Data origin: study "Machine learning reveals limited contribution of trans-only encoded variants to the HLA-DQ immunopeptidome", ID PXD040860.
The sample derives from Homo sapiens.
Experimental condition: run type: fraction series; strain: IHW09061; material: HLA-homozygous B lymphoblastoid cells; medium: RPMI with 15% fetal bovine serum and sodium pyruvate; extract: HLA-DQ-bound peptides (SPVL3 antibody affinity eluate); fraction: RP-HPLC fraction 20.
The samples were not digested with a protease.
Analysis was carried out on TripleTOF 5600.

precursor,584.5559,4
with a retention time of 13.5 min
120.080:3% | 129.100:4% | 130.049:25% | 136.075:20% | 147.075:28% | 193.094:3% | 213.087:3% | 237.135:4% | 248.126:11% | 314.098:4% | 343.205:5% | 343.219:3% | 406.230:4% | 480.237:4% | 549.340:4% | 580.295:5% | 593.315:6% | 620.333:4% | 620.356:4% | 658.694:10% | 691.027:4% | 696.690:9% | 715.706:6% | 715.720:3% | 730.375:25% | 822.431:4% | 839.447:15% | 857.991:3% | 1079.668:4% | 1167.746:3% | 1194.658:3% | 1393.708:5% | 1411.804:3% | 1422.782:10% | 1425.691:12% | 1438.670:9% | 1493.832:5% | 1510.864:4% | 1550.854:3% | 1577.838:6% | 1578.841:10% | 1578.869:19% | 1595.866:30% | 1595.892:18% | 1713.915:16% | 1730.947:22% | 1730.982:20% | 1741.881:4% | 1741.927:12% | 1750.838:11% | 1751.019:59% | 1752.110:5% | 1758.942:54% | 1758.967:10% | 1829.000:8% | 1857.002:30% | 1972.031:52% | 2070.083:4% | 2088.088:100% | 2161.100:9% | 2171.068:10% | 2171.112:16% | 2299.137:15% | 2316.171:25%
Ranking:
1. VSRPGRGEPRFISVGYVDDTQ [probable]
PTMs: none
Formula: C101H159N31O33
Calculated monoisotopic mass: 2334.1717 Da
Share of listed intensity explained: 49%
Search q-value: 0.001
Neutral mass: 2334.194 Da
Order not shown by the fragments: V1-R3, P4-E8, P9-F11, I12-G15, V17-D19
Ion assignments: immonium F at 120.080 | y1-NH3 at 130.049 | immonium Y at 136.075 | y1 at 147.075 | y2 at 248.126 | b3 at 343.205 | p-NH3^4+ at 580.295 | b11^2+ at 620.333 | b19^3+ at 696.690 | b20^3+ at 730.375 | b8-NH3 at 822.431 | b8 at 839.447 | b13-NH3 at 1422.782 | b15-H2O at 1577.838 | b15-NH3 at 1578.841 | b15 at 1595.866 | a16 at 1730.947 | b16-NH3 at 1741.927 | b16 at 1758.942 | b19-H2O at 2070.083 | b19 at 2088.088 | b20-H2O at 2171.112